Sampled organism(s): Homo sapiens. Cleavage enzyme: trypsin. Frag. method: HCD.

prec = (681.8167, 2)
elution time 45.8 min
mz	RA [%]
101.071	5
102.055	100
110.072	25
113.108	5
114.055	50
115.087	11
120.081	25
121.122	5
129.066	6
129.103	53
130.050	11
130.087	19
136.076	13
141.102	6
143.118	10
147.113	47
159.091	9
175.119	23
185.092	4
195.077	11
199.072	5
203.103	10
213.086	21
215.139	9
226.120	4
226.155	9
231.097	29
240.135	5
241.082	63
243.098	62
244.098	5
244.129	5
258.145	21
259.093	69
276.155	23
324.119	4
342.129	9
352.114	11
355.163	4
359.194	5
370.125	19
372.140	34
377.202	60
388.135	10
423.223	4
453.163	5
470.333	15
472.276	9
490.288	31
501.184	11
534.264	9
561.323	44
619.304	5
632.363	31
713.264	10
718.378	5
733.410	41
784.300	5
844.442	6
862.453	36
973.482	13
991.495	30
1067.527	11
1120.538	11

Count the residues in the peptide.
The peptide is 12 residues long.

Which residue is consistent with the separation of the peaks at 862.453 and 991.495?
A difference of 129.042 is observed; it matches glutamate (E), residue mass 129.043.

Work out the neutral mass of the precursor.
1361.619 Da. Working: subtract the proton mass 1.00728 from the m/z, then multiply by 2.

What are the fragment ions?
102.055 is imm. E | 114.055 is b1 | 129.103 is y1-H2O | 130.087 is y1-NH3 | 147.113 is y1 | 203.103 is internal-ET-CO | 213.086 is internal-ET-H2O | 215.139 is internal-LT | 226.120 is internal-TAA-H2O | 231.097 is internal-ET | 241.082 is internal-EE-H2O | 243.098 is b2 | 244.129 is internal-TAA | 258.145 is y2-H2O | 259.093 is internal-EE | 276.155 is y2 | 359.194 is y3-H2O | 370.125 is internal-EEE-H2O | 372.140 is b3 | 377.202 is y3 | 388.135 is internal-EEE | 472.276 is y4-H2O | 490.288 is y4 | 501.184 is b4 | 561.323 is y5 | 632.363 is y6 | 713.264 is b6-H2O | 733.410 is y7 | 784.300 is b7-H2O | 844.442 is y8-H2O | 862.453 is y8 | 973.482 is y9-H2O | 991.495 is y9 | 1120.538 is y10

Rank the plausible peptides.
[Acetyl]-AEEEETAALTEK [near certain, 99%]

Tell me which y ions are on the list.
y1, y2, y3, y4, y5, y6, y7, y8, y9 and y10.

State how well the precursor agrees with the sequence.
-0.7 ppm, based on a calculated m/z of 681.8172.